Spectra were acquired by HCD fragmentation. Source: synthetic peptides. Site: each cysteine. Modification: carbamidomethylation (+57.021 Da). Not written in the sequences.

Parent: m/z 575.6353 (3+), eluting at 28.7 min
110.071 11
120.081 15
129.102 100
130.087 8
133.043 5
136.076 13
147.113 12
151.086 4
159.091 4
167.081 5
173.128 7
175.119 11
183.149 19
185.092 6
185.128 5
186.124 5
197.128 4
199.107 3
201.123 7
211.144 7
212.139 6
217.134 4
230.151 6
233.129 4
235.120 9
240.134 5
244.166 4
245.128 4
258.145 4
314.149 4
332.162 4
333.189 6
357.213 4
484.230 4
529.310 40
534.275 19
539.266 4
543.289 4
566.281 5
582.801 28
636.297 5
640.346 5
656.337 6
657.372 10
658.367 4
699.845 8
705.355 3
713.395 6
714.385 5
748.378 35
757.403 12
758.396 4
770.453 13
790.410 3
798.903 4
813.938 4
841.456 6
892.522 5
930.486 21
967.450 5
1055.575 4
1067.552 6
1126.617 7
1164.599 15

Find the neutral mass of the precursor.
In daltons, 1723.884, from (m/z − 1.00728) × 3.

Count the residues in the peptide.
It contains 15 residues.

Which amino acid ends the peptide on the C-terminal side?
Arginine (R).

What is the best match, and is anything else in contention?
KTPSFPHCLQPVASR - near certain, 99%

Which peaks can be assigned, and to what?
110.071 H immonium; 120.081 F immonium; 133.043 C(cam) immonium; 167.081 int PS-18; 175.119 y1; 185.092 int PS; 197.128 int PV; 199.107 b4-17^2+; 212.139 b2-18; 230.151 b2; 235.120 int PH; 240.134 int VAS-18; 245.128 y2-17; 258.145 int VAS; 314.149 int PSF-18; 332.162 int PSF; 333.189 y3; 529.310 y5; 534.275 y9^2+; 543.289 b5-18; 582.801 y10^2+; 636.297 int PHCLQ; 640.346 b6-18; 656.337 y11^2+; 657.372 y6; 748.378 y13^2+; 770.453 y7; 798.903 y14^2+; 930.486 y8; 1067.552 y9; 1164.599 y10

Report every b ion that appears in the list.
b2.

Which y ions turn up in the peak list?
y1, y3, y5, y6, y7, y8, y9, y10, y11, y13 and y14.

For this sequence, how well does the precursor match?
Theory gives m/z 575.6349; the error is then +0.7 ppm.

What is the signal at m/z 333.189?
m/z 333.189 represents y3, namely the last 3 residues (ASR), charge 1+.